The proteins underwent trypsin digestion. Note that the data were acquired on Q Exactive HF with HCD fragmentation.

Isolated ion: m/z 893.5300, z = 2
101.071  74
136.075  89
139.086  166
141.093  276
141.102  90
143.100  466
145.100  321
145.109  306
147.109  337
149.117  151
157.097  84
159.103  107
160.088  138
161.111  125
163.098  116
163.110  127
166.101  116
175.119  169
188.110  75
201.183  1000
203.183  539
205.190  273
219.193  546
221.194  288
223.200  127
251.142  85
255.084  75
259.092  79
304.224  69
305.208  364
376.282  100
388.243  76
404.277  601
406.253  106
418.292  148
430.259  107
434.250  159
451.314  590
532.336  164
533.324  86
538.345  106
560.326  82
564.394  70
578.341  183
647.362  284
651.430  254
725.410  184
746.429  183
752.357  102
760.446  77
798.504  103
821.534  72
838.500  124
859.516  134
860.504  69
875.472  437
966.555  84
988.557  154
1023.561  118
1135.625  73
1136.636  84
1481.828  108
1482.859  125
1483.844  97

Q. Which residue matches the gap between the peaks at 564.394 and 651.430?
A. The spacing of 87.036 matches serine (S), whose residue mass is 87.032.

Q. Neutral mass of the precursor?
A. The m/z less the proton mass (1.00728), all multiplied by 2, is 1785.045 Da.

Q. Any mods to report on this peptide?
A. Yes, the following: an iTRAQ 8-plex tag on the N-terminus and an iTRAQ 8-plex tag on K10.

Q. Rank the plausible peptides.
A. (+304.21)-VQDLDIFSLK(+304.21) (confident, 99%)

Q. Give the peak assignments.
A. [(404.277, "b1"), (451.314, "y1"), (875.472, "b5"), (647.362, "b3"), (651.430, "y3"), (532.336, "b2"), (988.557, "b6"), (798.504, "y4"), (376.282, "a1"), (1136.636, "b7+i"), (760.446, "b4"), (101.071, "Q immonium"), (1135.625, "b7"), (564.394, "y2")]

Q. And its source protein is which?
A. Hydroxylamine reductase (hcp, B0JIR2), residues 132 to 141.